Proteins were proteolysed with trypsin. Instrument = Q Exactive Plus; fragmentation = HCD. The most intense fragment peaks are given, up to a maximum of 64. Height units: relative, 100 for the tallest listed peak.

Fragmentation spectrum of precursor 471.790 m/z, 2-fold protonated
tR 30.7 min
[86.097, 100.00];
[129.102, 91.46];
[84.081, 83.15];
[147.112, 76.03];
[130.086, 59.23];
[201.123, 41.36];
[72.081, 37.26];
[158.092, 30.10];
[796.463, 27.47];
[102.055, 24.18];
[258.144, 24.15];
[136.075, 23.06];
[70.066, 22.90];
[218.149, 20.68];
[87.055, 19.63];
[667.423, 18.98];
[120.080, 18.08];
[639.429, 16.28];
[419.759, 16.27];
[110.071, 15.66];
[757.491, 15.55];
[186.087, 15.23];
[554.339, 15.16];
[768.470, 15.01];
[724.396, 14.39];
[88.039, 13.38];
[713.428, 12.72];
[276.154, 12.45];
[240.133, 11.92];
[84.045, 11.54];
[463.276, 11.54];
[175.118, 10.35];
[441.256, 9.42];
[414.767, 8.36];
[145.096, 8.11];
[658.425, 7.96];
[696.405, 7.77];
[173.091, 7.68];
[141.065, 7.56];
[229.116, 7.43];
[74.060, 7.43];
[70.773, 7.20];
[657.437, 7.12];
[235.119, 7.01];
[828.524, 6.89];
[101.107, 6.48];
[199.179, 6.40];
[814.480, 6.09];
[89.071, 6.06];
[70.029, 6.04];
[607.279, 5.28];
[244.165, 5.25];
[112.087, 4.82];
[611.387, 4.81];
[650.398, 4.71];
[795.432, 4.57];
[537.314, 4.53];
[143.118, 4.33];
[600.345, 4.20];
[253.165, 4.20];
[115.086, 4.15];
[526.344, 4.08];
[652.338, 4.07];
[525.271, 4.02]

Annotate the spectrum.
{"147.112": "y1 +K", "276.154": "y2 +E", "658.425": "y5 +RLI", "757.491": "y6 +V", "828.524": "y7 +A", "414.767": "y7 2+", "186.087": "b2 +NA", "441.256": "b4 +VR", "554.339": "b5 +L", "667.423": "b6 +I", "796.463": "b7 +E", "129.102": "y1-H2O", "130.086": "y1-NH3", "258.144": "y2-H2O", "537.314": "b5-NH3", "650.398": "b6-NH3", "87.055": "a1", "158.092": "a2", "526.344": "a5", "639.429": "a6", "768.470": "a7", "463.276": "precursor-NH3 2+", "72.081": "imm. V", "84.045": "imm. E-H2O", "84.081": "imm. K-NH3", "86.097": "imm. L/I", "101.107": "imm. K", "102.055": "imm. E", "112.087": "imm. R-NH3"}

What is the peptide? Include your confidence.
1. NAVRLIEK (prob. 99%)